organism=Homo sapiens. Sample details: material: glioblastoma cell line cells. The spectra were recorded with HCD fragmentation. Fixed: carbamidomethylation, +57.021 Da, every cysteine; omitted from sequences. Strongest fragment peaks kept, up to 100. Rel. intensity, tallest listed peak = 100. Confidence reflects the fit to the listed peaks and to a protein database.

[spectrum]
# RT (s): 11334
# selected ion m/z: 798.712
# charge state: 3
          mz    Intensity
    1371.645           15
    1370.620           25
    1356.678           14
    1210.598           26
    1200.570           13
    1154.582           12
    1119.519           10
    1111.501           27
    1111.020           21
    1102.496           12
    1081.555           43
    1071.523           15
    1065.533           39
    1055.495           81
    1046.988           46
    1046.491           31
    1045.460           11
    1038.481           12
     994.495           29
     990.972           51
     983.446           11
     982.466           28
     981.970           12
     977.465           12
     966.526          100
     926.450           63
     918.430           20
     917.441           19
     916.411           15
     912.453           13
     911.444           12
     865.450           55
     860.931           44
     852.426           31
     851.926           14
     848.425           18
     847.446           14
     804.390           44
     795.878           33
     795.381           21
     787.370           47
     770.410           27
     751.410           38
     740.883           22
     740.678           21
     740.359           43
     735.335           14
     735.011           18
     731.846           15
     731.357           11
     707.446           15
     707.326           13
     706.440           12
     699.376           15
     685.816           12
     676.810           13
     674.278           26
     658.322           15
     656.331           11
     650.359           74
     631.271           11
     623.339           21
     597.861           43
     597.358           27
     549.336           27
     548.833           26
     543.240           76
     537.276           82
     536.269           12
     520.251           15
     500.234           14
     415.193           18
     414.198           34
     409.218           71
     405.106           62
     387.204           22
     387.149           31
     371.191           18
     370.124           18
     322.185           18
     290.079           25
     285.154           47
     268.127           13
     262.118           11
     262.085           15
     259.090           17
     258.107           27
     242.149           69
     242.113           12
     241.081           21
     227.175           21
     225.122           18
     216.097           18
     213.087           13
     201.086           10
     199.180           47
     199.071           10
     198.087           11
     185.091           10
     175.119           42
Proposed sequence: [Carbamyl]-LQEEMLQREEAENTLQSFR
Match confidence: almost certain
Close rivals: none found
Mods: carbamylation on the N-terminus | Molecular formula: C99H160N30O37S | Theoretical neutral mass: 2393.1281 Da | Explained intensity: 61% | Bonds covered: 18 of 18 | Precursor neutral mass: 2393.114 Da
Ions assigned: 175.119: y1+, 198.087: internal-NT-H2O, 201.086: internal-EA, 216.097: internal-NT, 241.081: internal-EE-H2O, 242.149: internal-LQ, 258.107: internal-QE, 259.090: internal-EE, 268.127: b2-NH3+, 285.154: b2+, 322.185: y2+, 387.149: internal-QEE, 409.218: y3+, 414.198: b3+, 415.193: internal-REE, 520.251: y4-NH3+, 536.269: b8++, 537.276: y4+, 543.240: b4+, 650.359: y5+, 674.278: b5+, 731.357: y12-H2O++, 731.846: y12-NH3++, 740.359: y12++, 751.410: y6+, 787.370: b6+, 795.381: y13-H2O++, 795.878: y13-NH3++, 804.390: y13++, 847.446: y7-H2O+, 848.425: y7-NH3+, 851.926: y14-H2O++, 852.426: y14-NH3++, 860.931: y14++, 865.450: y7+, 917.441: y15-H2O++, 926.450: y15++, 977.465: y8-NH3+, 981.970: y16-H2O++, 982.466: y16-NH3++, 990.972: y16++, 994.495: y8+, 1046.491: y17-H2O++, 1046.988: y17-NH3++, 1055.495: y17++, 1065.533: y9+, 1071.523: b8+, 1111.020: y18-NH3++, 1119.519: y18++, 1200.570: b9+